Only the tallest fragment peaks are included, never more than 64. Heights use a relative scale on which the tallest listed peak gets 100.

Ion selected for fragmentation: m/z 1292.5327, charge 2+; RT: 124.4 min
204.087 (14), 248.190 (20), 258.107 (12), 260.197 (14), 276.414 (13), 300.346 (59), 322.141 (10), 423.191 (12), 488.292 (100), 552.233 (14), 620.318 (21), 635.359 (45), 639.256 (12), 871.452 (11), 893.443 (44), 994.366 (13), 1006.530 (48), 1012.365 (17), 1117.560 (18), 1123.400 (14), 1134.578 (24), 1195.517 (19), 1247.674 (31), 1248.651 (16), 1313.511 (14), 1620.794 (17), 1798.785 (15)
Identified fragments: 260.197 is y2 +LK, 488.292 is y4 +PM, 635.359 is y5 +F, 893.443 is y7 +EE, 1006.530 is y8 +L, 1134.578 is y9 +Q, 1247.674 is y10 +L, 1620.794 is y13 +DEE, 1117.560 is y9-NH3
Top hit: ELS(+79.97)EES(+79.97)EDEELQLEEFPMLK (0.90)
Modifications: phosphorylation on S3 and phosphorylation on S6
Precursor error: +9.4 ppm
Intensity explained: 53%
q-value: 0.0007
Observed mass: 2583.051 Da
Stretches of unproven order: E1-E7, D8-E10, P17-M18, L19-K20

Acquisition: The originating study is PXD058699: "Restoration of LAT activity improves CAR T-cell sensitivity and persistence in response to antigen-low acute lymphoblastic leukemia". Sample: Homo sapiens. The sample: strain: Jurkat (CD22BBz CAR clone) co-incubated with NALM6; material: cells; time: 15 min co-incubation; extract: phosphopeptides (TiO2 and Fe-NTA enrichment); fraction: high pH fraction 6. Protein digestion was performed with trypsin. Instrument: Q Exactive HF-X, HCD.